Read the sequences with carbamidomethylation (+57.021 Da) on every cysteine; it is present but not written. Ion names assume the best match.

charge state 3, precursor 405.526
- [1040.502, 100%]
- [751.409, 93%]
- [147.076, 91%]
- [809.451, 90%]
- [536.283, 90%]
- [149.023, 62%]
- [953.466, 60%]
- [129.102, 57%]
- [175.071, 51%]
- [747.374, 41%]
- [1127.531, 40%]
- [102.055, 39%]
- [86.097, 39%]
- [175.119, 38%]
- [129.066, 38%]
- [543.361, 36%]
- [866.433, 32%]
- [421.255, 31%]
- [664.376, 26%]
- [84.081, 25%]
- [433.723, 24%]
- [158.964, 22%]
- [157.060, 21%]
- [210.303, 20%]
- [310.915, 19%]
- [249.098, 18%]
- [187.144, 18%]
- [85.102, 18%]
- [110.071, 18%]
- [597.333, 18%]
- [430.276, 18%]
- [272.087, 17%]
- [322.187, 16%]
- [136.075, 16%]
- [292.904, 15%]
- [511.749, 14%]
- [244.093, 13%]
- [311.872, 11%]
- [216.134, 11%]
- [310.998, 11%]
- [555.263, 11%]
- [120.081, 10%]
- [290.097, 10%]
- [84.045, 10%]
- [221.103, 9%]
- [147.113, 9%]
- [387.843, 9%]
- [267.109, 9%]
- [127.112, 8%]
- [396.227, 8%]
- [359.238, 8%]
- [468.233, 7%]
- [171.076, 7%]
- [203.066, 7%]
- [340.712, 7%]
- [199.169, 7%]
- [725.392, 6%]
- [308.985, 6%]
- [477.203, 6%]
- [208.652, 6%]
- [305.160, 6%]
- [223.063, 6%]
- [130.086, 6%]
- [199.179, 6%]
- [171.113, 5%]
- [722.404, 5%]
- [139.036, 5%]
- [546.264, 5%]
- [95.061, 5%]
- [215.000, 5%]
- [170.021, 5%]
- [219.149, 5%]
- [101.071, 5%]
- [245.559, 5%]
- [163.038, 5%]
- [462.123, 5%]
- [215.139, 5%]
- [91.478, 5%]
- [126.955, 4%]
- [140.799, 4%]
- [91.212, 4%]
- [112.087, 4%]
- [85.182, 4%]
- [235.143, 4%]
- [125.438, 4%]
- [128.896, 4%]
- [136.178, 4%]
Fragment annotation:
175.12,y1 +R
322.19,y2 +F
421.26,y3 +V
536.28,y4 +D
664.38,y5 +K
751.41,y6 +S
866.43,y7 +D
433.72,y7^2
953.47,y8 +S
1040.50,y9 +S
1127.53,y10 +S
175.07,b2 +SS
305.16,y2-NH3
468.23,y8-H2O^2
511.75,y9-H2O^2
555.26,y10-H2O^2
157.06,b2-H2O
244.09,b3-H2O
147.08,a2
203.07,internal SD
216.13,internal SK
272.09,internal SSD-H2O
290.10,internal SSD
84.08,imm K-NH3
112.09,imm R-NH3
120.08,imm F
Peptide call: SSSSDSKDVFR [0.99]
Formula: C49H79N15O21
Calculated mass: 1213.5575 Da
Intensity explained: 50%
Bond coverage: 10 of 10
Source protein: Uncharacterized protein (NCAV_1491, A0A2K5ASQ7)
Protein positions: 61-71
Taxon: Candidatus Nitrosocaldus
Precursor neutral mass: 1213.556 Da

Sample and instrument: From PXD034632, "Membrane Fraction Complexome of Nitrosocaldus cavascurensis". This sample is of Candidatus Nitrosocaldus cavascurensis origin. The study investigates the subunit composition of the archaeal ammonia monooxygenase (AMO) complex using blue-native PAGE complexome profiling of membrane protein complexes. This dataset covers the thermophilic ammonia-oxidizing archaeon Nitrosocaldus cavascurensis, grown as a bioreactor batch culture; selected gel bands from one membrane preparation were analysed by mass spectrometry. Experimental condition: material: cell membrane fraction; medium: freshwater medium with 1 mM ammonium chloride and 1 mM pyruvate; setting: bioreactor batch culture at 68 °C, pH 7.0; extract: n-dodecyl-beta-D-maltoside solubilized membrane proteins, blue-native PAGE gel bands. The sample was digested using trypsin. Measurements were performed with Q Exactive HF as the instrument. Note that fragments of known charge are reported as if singly charged.